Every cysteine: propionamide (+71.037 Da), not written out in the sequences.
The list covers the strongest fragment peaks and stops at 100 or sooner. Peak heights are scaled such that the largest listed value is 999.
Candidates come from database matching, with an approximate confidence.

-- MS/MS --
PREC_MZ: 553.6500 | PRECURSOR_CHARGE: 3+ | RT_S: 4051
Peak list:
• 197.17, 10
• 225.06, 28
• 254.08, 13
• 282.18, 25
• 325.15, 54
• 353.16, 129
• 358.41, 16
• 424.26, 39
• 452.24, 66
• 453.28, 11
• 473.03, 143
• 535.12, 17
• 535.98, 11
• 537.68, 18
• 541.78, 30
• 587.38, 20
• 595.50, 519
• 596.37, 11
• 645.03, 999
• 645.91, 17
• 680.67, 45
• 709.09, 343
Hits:
1) ELGAVDFLVKPLETK	secure, 99%
Monoisotopic mass: 1657.9291 Da; Share of listed intensity explained: 91%; Cleavages seen: 5 of 14; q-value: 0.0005; Neutral mass: 1657.928 Da
Peak assignments: 225.06 = b2-H2O; 282.18 = b3-H2O; 353.16 = b4-H2O or y9-H2O+++; 452.24 = b5-H2O; 453.28 = b5-H2O M+1; 473.03 = b9++ or y13+++; 587.38 = y5; 595.50 = y10++; 645.03 = y11++; 680.67 = y12++; 709.09 = y13++

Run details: enzyme=trypsin. Instrument: LTQ Orbitrap Velos (fragmentation by CID). MS2 resolution: low (0.5 m/z tolerance).